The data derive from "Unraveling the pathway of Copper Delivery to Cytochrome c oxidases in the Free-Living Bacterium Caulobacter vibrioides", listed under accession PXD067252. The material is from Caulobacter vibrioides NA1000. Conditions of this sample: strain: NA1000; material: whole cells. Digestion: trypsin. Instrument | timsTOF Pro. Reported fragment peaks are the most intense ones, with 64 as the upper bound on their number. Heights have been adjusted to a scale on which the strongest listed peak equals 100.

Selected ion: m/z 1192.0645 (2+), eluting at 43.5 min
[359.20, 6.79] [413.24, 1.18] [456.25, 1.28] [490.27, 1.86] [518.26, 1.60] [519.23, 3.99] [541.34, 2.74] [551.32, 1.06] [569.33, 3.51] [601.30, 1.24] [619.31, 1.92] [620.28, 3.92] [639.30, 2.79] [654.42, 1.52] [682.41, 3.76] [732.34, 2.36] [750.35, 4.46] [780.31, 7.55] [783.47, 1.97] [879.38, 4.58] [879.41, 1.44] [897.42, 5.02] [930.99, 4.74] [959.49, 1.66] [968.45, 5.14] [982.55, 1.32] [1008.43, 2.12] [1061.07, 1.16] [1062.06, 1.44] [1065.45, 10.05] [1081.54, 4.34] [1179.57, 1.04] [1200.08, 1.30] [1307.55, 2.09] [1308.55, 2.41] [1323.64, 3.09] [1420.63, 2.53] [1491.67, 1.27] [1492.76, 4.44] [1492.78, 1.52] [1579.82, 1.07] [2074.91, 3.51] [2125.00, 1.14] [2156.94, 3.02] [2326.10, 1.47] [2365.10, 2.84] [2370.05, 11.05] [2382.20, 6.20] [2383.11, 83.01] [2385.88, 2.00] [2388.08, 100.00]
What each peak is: 639.30 -> y5 | 2156.94 -> y19 | 413.24 -> b4 | 569.33 -> b6 | 682.41 -> b7 | 783.47 -> b8 | 982.55 -> b10 | 551.32 -> b6-H2O | 541.34 -> a6 | 2383.11 -> prec
Possible sequences:
#1 LIGEGVITQADC[Carbamidomethyl]DSWVSEFEK	0.90
Matched intensity: 31% | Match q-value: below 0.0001 | Protein's organism: Caulobacter vibrioides | Neutral mass: 2382.114 Da